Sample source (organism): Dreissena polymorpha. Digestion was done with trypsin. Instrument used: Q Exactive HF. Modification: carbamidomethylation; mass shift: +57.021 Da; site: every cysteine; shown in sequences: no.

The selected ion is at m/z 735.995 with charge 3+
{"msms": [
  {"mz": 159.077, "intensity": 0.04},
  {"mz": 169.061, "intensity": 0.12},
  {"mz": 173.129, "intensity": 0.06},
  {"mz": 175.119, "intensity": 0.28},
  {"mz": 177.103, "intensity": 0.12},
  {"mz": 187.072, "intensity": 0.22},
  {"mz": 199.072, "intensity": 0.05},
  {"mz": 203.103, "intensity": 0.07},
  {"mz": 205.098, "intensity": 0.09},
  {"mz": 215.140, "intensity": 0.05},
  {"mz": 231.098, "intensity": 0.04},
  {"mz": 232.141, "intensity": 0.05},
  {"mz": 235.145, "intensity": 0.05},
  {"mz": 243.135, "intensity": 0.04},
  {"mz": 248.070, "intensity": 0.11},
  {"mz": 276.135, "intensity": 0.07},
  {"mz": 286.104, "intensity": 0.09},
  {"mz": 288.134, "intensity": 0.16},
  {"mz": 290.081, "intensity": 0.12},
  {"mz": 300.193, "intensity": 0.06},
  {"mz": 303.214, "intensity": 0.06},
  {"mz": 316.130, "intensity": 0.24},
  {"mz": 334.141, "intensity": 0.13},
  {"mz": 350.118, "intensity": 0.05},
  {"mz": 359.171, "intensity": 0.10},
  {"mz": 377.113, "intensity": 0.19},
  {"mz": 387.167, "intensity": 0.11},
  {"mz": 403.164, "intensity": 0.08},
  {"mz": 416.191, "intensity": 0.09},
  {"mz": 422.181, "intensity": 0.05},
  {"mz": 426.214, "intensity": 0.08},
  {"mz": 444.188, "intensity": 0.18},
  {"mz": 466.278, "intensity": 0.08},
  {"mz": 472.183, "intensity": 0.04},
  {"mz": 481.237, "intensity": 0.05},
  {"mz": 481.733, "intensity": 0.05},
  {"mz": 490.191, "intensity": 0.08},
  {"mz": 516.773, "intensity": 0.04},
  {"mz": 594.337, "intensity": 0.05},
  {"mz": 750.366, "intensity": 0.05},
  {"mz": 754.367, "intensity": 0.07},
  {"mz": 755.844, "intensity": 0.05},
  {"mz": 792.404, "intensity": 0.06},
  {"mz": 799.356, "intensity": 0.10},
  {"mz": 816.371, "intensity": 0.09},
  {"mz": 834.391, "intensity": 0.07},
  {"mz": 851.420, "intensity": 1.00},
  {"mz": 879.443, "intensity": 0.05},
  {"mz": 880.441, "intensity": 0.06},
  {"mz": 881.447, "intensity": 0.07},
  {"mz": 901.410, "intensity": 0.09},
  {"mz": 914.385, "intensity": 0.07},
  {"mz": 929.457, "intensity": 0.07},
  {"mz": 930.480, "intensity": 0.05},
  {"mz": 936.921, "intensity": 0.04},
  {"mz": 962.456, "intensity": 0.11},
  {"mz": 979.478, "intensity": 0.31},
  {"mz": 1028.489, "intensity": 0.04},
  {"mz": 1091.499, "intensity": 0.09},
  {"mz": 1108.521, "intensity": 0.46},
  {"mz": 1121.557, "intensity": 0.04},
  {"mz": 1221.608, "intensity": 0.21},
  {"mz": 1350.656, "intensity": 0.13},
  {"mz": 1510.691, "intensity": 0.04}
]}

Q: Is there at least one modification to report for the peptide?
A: No, none to report.

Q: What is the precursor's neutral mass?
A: That works out to 2204.963 Da: (m/z − 1.00728) × 3.

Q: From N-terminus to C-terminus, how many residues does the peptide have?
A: Residues: 19.

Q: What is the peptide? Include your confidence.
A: EGFAGFSCEIEQPCQYKGV 0.99

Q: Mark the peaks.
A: 159.077: a(2), 169.061: b(2)-H2O, 177.103: internal GF-CO, 187.072: b(2), 205.098: internal GF, 215.140: internal EI-CO, 243.135: internal EI, 276.135: internal GFA, 316.130: b(3)-H2O, 334.141: b(3), 387.167: b(4)-H2O, 426.214: y(7)++, 444.188: b(5)-H2O, 466.278: y(4), 481.733: y(8)-NH3++, 594.337: y(5), 754.367: y(6), 755.844: y(12)++, 799.356: y(13)++, 834.391: y(7)-NH3, 851.420: y(7), 901.410: y(15)++, 936.921: y(16)++, 962.456: y(8)-NH3, 979.478: y(8), 1091.499: y(9)-NH3, 1108.521: y(9), 1221.608: y(10), 1350.656: y(11), 1510.691: y(12)

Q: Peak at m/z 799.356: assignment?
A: That's y(13)++ at m/z 799.356, in other words the last 13 residues (SCEIEQPCQYKGV), charge 2+.

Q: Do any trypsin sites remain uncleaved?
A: Yes, 1: after K17.